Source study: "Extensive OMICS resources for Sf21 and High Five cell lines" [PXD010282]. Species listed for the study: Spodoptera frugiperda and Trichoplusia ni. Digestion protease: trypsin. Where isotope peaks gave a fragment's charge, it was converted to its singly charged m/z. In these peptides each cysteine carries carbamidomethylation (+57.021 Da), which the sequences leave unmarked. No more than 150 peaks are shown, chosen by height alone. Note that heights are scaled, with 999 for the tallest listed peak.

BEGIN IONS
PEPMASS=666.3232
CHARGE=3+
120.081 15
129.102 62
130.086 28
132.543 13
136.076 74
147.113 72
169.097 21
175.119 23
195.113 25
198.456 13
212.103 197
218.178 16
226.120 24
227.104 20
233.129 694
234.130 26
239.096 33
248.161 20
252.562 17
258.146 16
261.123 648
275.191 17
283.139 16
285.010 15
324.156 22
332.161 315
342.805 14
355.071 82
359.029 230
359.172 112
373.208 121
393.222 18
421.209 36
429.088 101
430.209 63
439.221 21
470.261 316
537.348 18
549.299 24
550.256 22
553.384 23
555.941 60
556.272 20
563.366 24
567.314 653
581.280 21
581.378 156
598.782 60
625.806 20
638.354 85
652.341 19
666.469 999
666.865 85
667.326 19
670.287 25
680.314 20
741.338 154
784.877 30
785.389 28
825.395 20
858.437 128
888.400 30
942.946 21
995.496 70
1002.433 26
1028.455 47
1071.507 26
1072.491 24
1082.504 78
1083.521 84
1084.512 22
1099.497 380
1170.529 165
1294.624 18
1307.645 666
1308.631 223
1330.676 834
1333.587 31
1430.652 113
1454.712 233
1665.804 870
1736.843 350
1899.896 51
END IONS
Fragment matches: 147.113 y(1) +K, 373.208 y(3) +PE, 470.261 y(4) +P, 567.314 y(5) +P, 638.354 y(6) +A, 858.437 y(8) +GY, 995.496 y(9) +H, 1307.645 y(12) +PQS, 1454.712 y(13) +F, 784.877 y(14)++ +N, 1665.804 y(15) +P, 555.941 y(15)+++, 1736.843 y(16) +A, 1899.896 y(17) +Y, 261.123 b(2) +PY, 332.161 b(3) +A, 598.782 b(11)++, 680.314 b(12)++ +Y, 1430.652 b(13) +A, 129.102 y(1)-H2O, 130.086 y(1)-NH3, 258.146 y(2)-H2O, 549.299 y(5)-H2O, 421.209 y(8)-NH3++, 233.129 a(2), 169.097 internal AP, 195.113 internal PP, 212.103 internal PN, 226.120 internal PQ, 227.104 internal PE, 283.139 internal APN, 324.156 internal PPE, 359.172 internal PNF, 430.209 internal APNF, 120.081 imm. F, 136.076 imm. Y, 234.130 a(2) isotope, 556.272 y(15)+++ isotope
Candidates, best first:
1. PYAPNFPQSHGYAPPPEK (confidence 0.99)
Modifications: none
Mass error: -0.1 ppm
Share of listed intensity explained: 60%
Bond coverage: 14 of 17
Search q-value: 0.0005
Species: Trichoplusia ni
Order taken from the database: P7-S9, P16-E17